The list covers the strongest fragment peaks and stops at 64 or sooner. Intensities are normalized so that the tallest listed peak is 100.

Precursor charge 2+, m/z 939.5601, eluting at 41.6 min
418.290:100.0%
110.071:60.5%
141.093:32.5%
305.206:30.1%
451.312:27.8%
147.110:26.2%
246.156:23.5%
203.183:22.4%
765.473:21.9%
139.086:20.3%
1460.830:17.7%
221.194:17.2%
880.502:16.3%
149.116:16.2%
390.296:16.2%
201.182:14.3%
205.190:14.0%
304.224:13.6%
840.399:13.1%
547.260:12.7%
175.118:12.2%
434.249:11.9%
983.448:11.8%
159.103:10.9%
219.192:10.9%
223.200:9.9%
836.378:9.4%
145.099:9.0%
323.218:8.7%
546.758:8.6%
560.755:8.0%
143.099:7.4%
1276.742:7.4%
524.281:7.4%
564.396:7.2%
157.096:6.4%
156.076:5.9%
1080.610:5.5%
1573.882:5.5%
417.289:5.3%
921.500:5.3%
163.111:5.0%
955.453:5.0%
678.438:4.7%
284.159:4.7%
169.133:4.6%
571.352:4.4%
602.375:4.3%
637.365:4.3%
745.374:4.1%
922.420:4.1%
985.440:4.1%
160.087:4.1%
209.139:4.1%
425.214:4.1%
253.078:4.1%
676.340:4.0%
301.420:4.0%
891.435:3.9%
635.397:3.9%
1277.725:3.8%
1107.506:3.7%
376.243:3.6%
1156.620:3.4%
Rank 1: [+304.2054]-LPSPVSLN[+0.9840]SNIK[+304.2054]
Estimated confidence: firm, 99%
Molecular formula: C70[13C]14H144N20[15N]2O25
Error: -1.4 ppm
Matched intensity: 30%
Bonds covered: 8 of 11
Neutral mass: 1877.106 Da
Order not shown by the fragments: P2-S3, P4-V5, S6-L7
Explained peaks: 451.312 (y1), 564.396 (y2), 678.438 (y3), 765.473 (y4), 880.502 (y5), 1080.610 (y7), 1276.742 (y9), 1460.830 (y11), 418.290 (b1), 602.375 (b3), 390.296 (a1), 284.159 (internal SPV)

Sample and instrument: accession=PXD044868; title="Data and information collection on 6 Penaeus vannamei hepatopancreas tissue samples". This sample is of Penaeus vannamei origin. The proteins underwent trypsin digestion. MS used: Q Exactive HF.